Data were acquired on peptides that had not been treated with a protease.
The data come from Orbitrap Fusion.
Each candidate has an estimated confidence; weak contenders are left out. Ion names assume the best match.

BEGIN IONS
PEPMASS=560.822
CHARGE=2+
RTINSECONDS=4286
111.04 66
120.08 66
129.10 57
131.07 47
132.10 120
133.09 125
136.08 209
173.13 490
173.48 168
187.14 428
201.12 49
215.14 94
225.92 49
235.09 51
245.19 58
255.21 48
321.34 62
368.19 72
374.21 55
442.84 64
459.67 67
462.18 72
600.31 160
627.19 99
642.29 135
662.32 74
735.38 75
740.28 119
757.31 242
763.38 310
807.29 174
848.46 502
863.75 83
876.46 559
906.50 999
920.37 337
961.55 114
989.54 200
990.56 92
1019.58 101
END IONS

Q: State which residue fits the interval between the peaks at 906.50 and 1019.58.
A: Measured gap 113.08 versus residue mass 113.08: a match to leucine or isoleucine (L/I).

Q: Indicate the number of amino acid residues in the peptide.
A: 9 residues long.

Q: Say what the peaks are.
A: 132.10 -> y1, 136.08 -> imm. Y, 187.14 -> a2, 215.14 -> b2, 245.19 -> y2, 600.31 -> b5, 735.38 -> a6, 763.38 -> b6, 848.46 -> a7, 876.46 -> b7, 906.50 -> y7, 961.55 -> a8, 989.54 -> b8, 1019.58 -> y8

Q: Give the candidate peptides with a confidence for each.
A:
1. TLNDRYLLL	0.90
2. LTDNRYLLL	0.05

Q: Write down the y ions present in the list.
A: y1, y2, y7 and y8.

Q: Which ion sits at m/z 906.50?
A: m/z 906.50 = y7; the last 7 residues (NDRYLLL), charge 1+.

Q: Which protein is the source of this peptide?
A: Serine/threonine-protein kinase tousled-like 2 (TLK2, Q86UE8), residues 457 to 465.